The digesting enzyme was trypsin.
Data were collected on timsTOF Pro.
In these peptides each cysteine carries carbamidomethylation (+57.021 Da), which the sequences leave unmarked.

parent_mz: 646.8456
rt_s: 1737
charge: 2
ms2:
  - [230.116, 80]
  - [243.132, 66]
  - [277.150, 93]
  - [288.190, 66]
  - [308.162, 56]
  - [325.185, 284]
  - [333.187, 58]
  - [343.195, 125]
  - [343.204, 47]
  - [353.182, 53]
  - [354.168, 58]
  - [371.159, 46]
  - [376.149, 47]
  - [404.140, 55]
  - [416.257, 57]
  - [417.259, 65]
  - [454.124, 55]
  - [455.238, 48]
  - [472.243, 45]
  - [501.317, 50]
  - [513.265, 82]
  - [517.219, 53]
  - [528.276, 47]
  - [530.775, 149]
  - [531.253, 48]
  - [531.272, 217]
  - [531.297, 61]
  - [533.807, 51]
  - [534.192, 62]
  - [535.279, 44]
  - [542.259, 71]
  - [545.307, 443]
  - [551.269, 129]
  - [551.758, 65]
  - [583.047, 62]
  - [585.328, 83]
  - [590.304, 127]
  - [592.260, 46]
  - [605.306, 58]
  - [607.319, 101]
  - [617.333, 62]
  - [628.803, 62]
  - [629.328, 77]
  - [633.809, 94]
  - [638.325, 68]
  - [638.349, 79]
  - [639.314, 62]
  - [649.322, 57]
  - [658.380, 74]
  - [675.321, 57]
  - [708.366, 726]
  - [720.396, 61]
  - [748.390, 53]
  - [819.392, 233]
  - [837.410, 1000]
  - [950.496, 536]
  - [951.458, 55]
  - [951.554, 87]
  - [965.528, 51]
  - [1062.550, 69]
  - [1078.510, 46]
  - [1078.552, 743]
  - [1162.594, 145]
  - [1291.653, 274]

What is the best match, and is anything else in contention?
LTQIEYEQIR (high)

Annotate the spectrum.
int. TQ at 230.116 | int. IE at 243.132 | b3-H2O at 325.185 | b3 at 343.195 | y3 at 416.257 | int. TQIE at 472.243 | y4-NH3 at 528.276 | y8-H2O++ at 530.775 | y8-NH3++ at 531.272 | y4 at 545.307 | b5 at 585.328 | y9++ at 590.304 | prec-NH3++ at 638.325 | y5 at 708.366 | a6 at 720.396 | b6 at 748.390 | y6-H2O at 819.392 | y6 at 837.410 | y7 at 950.496 | y8 at 1078.552 | y9-NH3 at 1162.594